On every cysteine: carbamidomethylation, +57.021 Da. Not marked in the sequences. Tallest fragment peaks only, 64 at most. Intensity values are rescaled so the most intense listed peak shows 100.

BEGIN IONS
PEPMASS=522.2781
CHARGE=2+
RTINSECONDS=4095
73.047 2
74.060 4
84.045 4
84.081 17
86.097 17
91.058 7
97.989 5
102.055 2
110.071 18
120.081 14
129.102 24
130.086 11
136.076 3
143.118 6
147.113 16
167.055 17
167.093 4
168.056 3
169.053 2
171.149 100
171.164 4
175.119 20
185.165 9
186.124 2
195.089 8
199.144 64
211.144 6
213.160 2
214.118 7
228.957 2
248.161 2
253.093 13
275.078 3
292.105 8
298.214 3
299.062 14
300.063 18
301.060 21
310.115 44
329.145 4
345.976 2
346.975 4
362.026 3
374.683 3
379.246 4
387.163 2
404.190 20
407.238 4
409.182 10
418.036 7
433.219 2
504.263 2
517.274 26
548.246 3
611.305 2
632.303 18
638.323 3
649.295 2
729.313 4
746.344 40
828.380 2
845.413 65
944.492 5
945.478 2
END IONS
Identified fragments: y_1 +R 175.119, y_4 +GGD 404.190, y_5 +L 517.274, y_6 +D 632.303, y_7 +N 746.344, y_8 +V 845.413, b_2 +VV 199.144, b_3 +V 298.214, y_4-NH3 387.163, y_7-NH3 729.313, y_8-NH3 828.380, a_2 171.149, int VN-CO 186.124, int VN 214.118, int VND 329.145, L/I immonium 86.097
Candidate peptides:
#1 VVVNDLGGDR, high
Calculated mass: 1042.5407 Da | Precursor mass error: +0.9 ppm | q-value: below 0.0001 | Source protein: SCP2 domain-containing protein (dhs-28, Q21481) | Protein positions: 34-43 | Species: Caenorhabditis elegans | Observed mass: 1042.542 Da | Residues whose order the peaks leave open: G7-D9

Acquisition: Taxonomy: Caenorhabditis elegans. The sample: material: whole animals, neuronal proteins labelled by TurboID; genotype: pan-neuronal pkc-1(A160E) gain of function; pan-neuronal TurboID; time: young adult; extract: streptavidin-enriched proteins, total peptides. The proteins underwent trypsin digestion. The fragmentation method was HCD, and the measurements were made on Q Exactive HF.